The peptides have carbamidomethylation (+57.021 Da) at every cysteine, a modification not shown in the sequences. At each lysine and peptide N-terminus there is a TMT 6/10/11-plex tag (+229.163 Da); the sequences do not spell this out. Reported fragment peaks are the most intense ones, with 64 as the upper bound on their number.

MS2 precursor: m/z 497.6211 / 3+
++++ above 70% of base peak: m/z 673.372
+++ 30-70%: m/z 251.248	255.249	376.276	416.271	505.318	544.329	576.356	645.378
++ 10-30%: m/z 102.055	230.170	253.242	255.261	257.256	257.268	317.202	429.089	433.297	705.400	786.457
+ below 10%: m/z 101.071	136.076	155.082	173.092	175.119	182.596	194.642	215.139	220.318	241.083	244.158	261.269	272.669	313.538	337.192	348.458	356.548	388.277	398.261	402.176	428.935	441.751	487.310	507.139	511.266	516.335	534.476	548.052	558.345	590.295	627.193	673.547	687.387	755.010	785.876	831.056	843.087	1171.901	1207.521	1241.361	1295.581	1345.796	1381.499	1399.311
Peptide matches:
1) SVQELEAEK - secure
Error: +1.4 ppm
Taxon: Cyprinodon variegatus
Labelled peaks: Imm-Q 101.071; Imm-E 102.055; intact tag 230.170; y2-H2O++ 244.158; b1 317.202; y1 376.276; a2 388.277; b2-H2O 398.261; b2 416.271; y2-H2O 487.310; y2 505.318; a3 516.335; b3 544.329; y3-H2O 558.345; y3 576.356; a4 645.378; b4 673.372; y4-H2O 687.387; y4 705.400; b5 786.457

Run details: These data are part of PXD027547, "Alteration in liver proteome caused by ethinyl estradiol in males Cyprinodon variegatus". Species of origin: Cyprinodon variegatus. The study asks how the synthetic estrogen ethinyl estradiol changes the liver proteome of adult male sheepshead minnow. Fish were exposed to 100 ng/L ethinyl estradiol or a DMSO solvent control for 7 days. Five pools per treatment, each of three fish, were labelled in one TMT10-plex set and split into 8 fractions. Sample conditions: run type: fraction series; material: liver; sex: male; TMT mix: 5 ethinyl estradiol 100 ng/L pools and 5 solvent control (DMSO) pools; time: 7 days exposure. The protease used was trypsin. These spectra were measured on LTQ Orbitrap Elite.